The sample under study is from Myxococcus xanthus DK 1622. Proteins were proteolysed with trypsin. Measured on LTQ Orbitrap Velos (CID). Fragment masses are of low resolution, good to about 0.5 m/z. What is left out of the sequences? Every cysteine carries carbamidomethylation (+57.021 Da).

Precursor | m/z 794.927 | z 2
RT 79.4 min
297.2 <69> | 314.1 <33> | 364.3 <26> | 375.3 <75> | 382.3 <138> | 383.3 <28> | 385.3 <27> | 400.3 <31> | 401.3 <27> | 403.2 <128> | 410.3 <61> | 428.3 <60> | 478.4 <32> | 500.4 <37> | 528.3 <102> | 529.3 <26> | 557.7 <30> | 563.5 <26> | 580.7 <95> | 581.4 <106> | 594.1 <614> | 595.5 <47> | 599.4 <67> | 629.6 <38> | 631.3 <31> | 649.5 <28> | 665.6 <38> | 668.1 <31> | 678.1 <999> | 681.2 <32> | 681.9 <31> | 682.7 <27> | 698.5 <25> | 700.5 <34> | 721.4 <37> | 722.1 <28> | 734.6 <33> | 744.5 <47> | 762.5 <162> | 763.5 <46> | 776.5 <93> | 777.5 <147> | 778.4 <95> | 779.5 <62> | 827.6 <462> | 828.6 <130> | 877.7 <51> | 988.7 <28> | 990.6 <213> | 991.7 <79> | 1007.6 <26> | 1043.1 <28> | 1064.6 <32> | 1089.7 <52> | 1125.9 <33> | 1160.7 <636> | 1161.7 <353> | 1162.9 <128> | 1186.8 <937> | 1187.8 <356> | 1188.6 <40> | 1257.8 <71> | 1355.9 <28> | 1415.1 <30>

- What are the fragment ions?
  827.6: y7+; 990.6: y8+; 1089.7: y9+; 1186.8: y10+; 594.1: y10++; 1257.8: y11+; 629.6: y11++; 678.1: y12++; 403.2: b4+; 500.4: b5+; 599.4: b6+; 762.5: b7+; 988.7: b9+; 385.3: b4-H2O+; 581.4: b6-H2O+; 744.5: b7-H2O+; 375.3: a4+; 763.5: b7+ iso1; 828.6: y7+ iso1; 991.7: y8+ iso1; 1187.8: y10+ iso1

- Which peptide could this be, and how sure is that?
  {"FSPAPVYPELEIAR": "confident"}

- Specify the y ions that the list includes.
  y7, y8, y9, y10, y11 and y12.